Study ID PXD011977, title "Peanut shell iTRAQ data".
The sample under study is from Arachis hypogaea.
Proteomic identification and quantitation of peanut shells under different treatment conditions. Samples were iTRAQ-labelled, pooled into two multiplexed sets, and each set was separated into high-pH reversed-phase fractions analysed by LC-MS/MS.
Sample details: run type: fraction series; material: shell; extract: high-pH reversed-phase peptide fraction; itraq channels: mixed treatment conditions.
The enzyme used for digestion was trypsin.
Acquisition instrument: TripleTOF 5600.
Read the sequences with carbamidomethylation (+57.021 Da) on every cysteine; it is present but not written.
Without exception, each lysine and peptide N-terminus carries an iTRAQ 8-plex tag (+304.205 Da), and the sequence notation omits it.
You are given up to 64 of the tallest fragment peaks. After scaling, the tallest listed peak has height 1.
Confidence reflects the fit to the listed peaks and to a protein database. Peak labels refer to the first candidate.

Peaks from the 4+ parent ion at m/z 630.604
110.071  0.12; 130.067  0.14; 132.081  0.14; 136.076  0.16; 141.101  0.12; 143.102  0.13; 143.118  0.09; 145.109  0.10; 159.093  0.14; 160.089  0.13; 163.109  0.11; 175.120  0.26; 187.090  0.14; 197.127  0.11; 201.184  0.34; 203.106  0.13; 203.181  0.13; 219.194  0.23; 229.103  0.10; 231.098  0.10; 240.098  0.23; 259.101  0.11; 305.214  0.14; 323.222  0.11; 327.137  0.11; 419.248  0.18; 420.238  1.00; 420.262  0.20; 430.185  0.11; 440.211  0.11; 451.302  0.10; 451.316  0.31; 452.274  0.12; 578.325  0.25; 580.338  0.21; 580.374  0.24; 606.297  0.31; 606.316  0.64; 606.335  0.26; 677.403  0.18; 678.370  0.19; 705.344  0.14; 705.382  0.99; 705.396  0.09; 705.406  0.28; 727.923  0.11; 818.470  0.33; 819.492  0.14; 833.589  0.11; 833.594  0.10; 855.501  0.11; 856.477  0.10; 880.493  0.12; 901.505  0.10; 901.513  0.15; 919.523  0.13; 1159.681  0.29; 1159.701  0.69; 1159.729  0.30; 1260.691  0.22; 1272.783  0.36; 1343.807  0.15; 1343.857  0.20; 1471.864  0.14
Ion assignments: 420.238 is b1, 705.382 is b3, 1159.701 is y7, 606.316 is b2, 1272.783 is y8, 818.470 is b4, 175.120 is y1, 578.325 is a2, 677.403 is a3, 1343.807 is y9, 159.093 is imm W, 1471.864 is y10, 919.523 is b5, 727.923 is y10-NH3(2+), 440.211 is int LPND, 833.589 is y4, 231.098 is int TE, 901.505 is b5-H2O
Best hit: DWVLTEQALPNDLLKR
P(correct): 0.99
Competing matches: none
Modified residues: only the fixed ones | Chemical formula: C100[13C]14H187N29[15N]2O32 | Calculated monoisotopic mass: 2518.4369 Da | Backbone bonds with an ion: 11 of 15 | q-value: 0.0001 | Measured neutral mass: 2518.387 Da